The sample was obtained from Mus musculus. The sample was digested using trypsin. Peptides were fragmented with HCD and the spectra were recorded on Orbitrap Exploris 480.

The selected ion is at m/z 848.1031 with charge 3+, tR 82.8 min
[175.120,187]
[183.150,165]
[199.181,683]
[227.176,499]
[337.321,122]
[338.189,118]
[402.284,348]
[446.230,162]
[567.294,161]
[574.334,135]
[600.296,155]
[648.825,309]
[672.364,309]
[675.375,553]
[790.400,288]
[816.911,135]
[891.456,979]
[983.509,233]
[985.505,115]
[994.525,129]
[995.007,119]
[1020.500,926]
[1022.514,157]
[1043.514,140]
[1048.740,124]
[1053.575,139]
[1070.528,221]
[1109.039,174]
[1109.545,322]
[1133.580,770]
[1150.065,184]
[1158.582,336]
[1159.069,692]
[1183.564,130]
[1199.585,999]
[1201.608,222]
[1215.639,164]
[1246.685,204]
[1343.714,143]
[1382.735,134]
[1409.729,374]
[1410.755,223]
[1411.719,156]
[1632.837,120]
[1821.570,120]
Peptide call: LLVDDDRGVSEPLLETDTGDKVR - firm
Molecular formula: C107H180N30O41; Theoretical neutral mass: 2541.2922 Da; Mass error: -1.9 ppm; Intensity explained: 76%; Bonds covered: 14 of 22; Taxon: Mus musculus; Neutral mass: 2541.287 Da; Order taken from the database: D4-V9, G19-D20, K21-V22
Labelled peaks:
y1+ 175.120
a2+ 199.181
b2+ 227.176
y6++ 338.189
y3+ 402.284
y8++ 446.230
y10++ 567.294
y5+ 574.334
b11++ 600.296
b12++ 648.825
y12++ 672.364
y6+ 675.375
y7+ 790.400
y8+ 891.456
b9+ 983.509
y18-NH3++ 985.505
y9+ 1020.500
b10+ 1070.528
y20++ 1109.039
y20++ 13C 1109.545
y10+ 1133.580
y21-NH3++ 1150.065
y21++ 1158.582
b11+ 1199.585
y11+ 1246.685
y12+ 1343.714
b13+ 1409.729